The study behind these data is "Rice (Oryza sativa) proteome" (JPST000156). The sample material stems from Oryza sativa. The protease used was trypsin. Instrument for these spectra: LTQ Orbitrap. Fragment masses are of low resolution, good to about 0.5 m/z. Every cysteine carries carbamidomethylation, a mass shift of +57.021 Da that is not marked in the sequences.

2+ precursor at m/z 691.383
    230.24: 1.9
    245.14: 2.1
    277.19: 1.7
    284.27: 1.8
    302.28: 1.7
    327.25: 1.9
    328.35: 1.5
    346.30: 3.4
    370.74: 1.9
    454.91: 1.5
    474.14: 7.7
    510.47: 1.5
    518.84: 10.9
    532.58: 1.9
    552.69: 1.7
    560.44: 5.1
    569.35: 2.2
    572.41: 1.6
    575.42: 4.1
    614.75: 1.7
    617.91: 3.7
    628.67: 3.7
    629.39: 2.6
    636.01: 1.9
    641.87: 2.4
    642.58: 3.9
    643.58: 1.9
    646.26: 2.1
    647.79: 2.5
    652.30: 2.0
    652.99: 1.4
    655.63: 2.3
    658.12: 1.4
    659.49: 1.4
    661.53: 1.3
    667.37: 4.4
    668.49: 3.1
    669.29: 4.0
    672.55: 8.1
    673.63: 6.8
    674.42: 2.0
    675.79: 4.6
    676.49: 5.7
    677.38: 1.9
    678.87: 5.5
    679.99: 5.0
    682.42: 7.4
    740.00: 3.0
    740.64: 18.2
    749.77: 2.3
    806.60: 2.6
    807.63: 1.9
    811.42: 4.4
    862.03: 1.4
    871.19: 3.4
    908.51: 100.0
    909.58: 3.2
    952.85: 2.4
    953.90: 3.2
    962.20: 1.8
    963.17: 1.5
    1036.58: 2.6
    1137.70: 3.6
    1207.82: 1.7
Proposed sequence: FPTKPAPPTQAAR
Estimated probability: 0.99
Mods: none | Calculated monoisotopic mass: 1380.7514 Da | Explained intensity: 55% | Bond coverage: 6 of 12 | Order taken from the database: P7-R13
Peak annotations: 245.14: b2; 346.30: b3; 474.14: b4; 518.84: y10 2+; 617.91: y12 2+; 642.58: b6; 643.58: b6 13C; 682.42: parent-H2O 2+; 740.64: y7; 811.42: y8; 908.51: y9; 1036.58: y10; 1137.70: y11